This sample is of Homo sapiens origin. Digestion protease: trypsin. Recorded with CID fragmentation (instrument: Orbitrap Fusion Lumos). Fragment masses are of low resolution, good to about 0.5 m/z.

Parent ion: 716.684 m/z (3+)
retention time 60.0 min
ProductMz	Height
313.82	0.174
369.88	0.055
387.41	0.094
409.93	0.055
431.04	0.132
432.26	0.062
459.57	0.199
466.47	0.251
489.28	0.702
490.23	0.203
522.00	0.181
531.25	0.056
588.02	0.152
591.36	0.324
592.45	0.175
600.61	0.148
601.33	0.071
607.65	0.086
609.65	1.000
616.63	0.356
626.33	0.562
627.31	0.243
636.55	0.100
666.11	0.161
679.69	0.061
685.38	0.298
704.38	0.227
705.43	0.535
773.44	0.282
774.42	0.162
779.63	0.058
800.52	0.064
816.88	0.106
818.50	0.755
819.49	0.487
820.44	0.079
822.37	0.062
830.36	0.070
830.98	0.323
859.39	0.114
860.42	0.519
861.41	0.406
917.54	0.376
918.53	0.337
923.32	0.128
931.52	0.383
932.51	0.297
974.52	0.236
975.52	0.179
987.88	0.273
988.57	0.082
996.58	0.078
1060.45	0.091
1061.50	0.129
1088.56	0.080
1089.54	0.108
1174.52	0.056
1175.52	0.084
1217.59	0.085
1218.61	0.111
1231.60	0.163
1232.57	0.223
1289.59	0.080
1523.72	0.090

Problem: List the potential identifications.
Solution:
- (tmt)-TMELNVGNEASFHGQER	99%

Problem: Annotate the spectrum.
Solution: 313.82 -> y5++ | 387.41 -> y6++ | 409.93 -> b5++ | 431.04 -> y7++ | 466.47 -> y8++ | 489.28 -> y4 | 490.23 -> y4 isotope | 522.00 -> y9-H2O++ | 588.02 -> y10++ | 591.36 -> b3 | 609.65 -> b9++ | 616.63 -> y11++ | 626.33 -> y5 | 627.31 -> y5 isotope | 666.11 -> y12++ | 704.38 -> b4 | 773.44 -> y6 | 774.42 -> y6 isotope | 779.63 -> y14++ | 800.52 -> b5-H2O | 818.50 -> b5 | 819.49 -> b5 isotope | 830.36 -> b13++ | 859.39 -> b14++ | 860.42 -> y7 | 917.54 -> b6 | 923.32 -> b15++ | 931.52 -> y8 | 974.52 -> b7 | 975.52 -> b7 isotope | 987.88 -> b16++ | 1060.45 -> y9 | 1088.56 -> b8 | 1174.52 -> y10 | 1217.59 -> b9 | 1231.60 -> y11

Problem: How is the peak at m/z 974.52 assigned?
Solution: That's b7 at m/z 974.52, in other words the first 7 residues (TMELNVG), charge 1+.

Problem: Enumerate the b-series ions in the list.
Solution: b3, b4, b5, b6, b7, b8, b9, b13, b14, b15 and b16.

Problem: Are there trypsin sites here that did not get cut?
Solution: None.

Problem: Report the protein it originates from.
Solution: Telomere-associated protein RIF1 (RIF1, Q5UIP0), residues 1916 to 1932.